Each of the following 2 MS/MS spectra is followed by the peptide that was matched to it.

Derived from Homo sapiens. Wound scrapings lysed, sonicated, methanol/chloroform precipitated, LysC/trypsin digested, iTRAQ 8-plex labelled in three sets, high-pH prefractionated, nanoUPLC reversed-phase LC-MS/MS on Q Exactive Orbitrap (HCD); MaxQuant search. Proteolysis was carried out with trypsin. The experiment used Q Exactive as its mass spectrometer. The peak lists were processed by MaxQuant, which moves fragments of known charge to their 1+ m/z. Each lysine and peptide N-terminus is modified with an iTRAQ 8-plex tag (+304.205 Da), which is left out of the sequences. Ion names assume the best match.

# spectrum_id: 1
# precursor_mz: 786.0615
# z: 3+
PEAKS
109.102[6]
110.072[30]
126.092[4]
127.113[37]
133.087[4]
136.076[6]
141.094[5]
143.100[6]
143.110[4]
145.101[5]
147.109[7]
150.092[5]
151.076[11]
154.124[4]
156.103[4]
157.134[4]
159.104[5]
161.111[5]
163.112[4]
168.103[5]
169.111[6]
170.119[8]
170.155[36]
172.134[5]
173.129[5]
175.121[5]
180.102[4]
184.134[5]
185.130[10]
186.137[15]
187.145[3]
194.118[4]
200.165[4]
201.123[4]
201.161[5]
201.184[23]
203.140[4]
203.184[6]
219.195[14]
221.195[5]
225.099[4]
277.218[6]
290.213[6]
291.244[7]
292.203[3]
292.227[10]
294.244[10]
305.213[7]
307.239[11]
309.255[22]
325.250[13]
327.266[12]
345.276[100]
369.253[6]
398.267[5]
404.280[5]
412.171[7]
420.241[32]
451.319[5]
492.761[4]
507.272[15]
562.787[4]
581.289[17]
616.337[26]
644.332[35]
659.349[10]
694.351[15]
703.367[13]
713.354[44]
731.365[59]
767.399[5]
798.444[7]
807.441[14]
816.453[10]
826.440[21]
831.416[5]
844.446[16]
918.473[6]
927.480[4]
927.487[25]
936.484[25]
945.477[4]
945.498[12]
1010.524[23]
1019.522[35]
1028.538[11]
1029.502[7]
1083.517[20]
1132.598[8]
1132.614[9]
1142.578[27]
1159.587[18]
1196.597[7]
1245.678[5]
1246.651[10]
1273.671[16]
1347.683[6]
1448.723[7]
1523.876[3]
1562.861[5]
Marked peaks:
m/z 694.351: y6
m/z 807.441: y7
m/z 936.484: y8
m/z 1083.517: y9
m/z 1196.597: y10
m/z 420.241: b1
m/z 507.272: b2
m/z 644.332: b3
m/z 731.365: b4
m/z 844.446: b5
m/z 945.498: b6
m/z 1273.671: b9
m/z 918.473: y8-H2O
m/z 1019.522: y9-CH4SO
m/z 1132.598: y10-CH4SO
m/z 1246.651: y11-CH4SO
m/z 713.354: b4-H2O
m/z 826.440: b5-H2O
m/z 927.480: b6-H2O
m/z 1028.538: b7-H2O
m/z 1142.578: b8-H2O
m/z 616.337: a3
m/z 703.367: a4
m/z 816.453: a5
m/z 1245.678: a9
m/z 110.072: H immonium
m/z 305.213: intact tag
Candidates, best first:
1) DSHSLTTNIM[Oxidation]EILRGDFS: 99%
Mods: oxidation on M10; Formula: C93[13C]7H162N27[15N]O35S; Backbone bonds with an ion: 11 of 17; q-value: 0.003; Source protein: Fibrinogen alpha chain (FGA, P02671); Species: Homo sapiens; Neutral mass: 2355.163 Da; Specificity: one end was not made by the enzyme

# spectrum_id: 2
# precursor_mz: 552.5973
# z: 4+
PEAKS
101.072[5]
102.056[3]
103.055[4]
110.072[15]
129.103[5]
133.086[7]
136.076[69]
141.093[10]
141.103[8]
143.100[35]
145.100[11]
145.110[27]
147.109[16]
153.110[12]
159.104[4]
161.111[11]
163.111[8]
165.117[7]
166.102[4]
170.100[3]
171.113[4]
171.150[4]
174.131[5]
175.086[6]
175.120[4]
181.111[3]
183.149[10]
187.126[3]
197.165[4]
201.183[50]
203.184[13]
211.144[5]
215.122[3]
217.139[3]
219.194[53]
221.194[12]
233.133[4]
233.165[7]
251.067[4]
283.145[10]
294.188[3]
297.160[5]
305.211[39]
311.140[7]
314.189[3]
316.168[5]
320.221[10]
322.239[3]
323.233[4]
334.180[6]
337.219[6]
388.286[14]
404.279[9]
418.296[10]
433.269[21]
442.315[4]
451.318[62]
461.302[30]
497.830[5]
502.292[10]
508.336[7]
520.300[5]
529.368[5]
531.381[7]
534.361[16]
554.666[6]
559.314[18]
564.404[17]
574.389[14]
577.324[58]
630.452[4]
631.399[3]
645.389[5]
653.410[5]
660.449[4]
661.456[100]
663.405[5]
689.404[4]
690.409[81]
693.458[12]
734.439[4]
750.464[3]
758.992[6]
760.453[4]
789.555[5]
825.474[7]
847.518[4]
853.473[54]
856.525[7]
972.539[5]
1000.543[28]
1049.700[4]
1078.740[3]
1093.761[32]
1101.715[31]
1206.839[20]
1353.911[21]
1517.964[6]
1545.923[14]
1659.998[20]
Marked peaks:
m/z 451.318: y1
m/z 564.404: y2
m/z 661.456: y3
m/z 1093.761: y4
m/z 1206.839: y5
m/z 1353.911: y6
m/z 758.992: y7(2+)
m/z 433.269: b1
m/z 520.300: b2
m/z 577.324: b3
m/z 690.409: b4
m/z 853.473: b5
m/z 1000.543: b6
m/z 1545.923: b8
m/z 502.292: b2-H2O
m/z 559.314: b3-H2O
m/z 825.474: a5
m/z 171.113: internal-GL
m/z 183.149: internal-PL-CO
m/z 211.144: internal-PL
m/z 283.145: internal-YF-CO
m/z 311.140: internal-YF
m/z 693.458: internal-FIK
m/z 856.525: internal-YFIK
m/z 101.072: Q immonium
m/z 136.076: Y immonium
m/z 305.211: intact tag
Candidates, best first:
1) QSGLYFIKPLK at M+1: 99%
Mods: only the fixed ones; Formula: C84[13C]21H172N23[15N]3O24; Backbone bonds with an ion: 10 of 10; Source protein: Fibrinogen gamma chain (FGG, P02679); Species: Homo sapiens; Neutral mass: 2206.360 Da (M+1 peak)